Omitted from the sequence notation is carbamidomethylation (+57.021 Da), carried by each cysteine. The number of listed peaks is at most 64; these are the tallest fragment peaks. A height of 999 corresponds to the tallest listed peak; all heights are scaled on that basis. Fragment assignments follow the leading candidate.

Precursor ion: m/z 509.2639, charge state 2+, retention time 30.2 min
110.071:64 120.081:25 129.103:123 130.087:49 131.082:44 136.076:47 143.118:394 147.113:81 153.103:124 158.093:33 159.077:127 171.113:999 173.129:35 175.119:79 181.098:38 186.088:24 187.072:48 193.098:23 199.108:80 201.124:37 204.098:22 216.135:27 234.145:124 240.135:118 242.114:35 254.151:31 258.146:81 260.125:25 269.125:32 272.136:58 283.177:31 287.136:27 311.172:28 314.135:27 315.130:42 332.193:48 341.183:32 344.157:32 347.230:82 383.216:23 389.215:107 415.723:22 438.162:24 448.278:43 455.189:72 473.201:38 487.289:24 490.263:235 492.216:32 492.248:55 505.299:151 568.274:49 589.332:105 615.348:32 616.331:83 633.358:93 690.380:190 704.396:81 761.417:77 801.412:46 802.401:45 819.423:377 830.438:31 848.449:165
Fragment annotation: y1 +K 147.113, y2 +S 234.145, y3 +L 347.230, y4 +T 448.278, y5 +G 505.299, y6 +Q 633.358, y7 +A 704.396, y8 +D 819.423, b2 +[Acetyl]-GV 199.108, b3 +D 314.135, y1-H2O 129.103, y1-NH3 130.087, y2-H2O 216.135, y5-H2O 487.289, y6-H2O 615.348, y6-NH3 616.331, y8-H2O 801.412, y8-NH3 802.401, b2-H2O 181.098, a2 171.113, internal GT-CO 131.082, internal QG-CO 158.093, internal GT 159.077, internal LS-CO 173.129, internal QG 186.088, internal DA 187.072, internal LS 201.124, internal QGT-H2O 269.125, internal QGT 287.136, internal DAQ 315.130
Call: [Acetyl]-GVDAQGTLSK
Chance of being right: 99%
Explained intensity: 55%
Cleavages seen: 8 of 9
Protein: Myelin basic protein (MBP, P02686)
Residues whose order the peaks leave open: G1-V2
Probably co-isolated: GLSATVTGGQK, charge 2, m/z 509.78; its peaks: b3 258.146, y3 332.193, y4 389.215, y5 490.263, y6 589.332, y7 690.380, y8 761.417, y9 848.449

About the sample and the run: The sample derives from Homo sapiens. Sample conditions: clinical group: histologically normal; time: adult; material: spinal cord; extract: SDS-PAGE gel protein fractionation; method: gel fractionation, LTQ Orbitrap Elite; fraction: 20. The protease used was trypsin. Acquired with HCD fragmentation.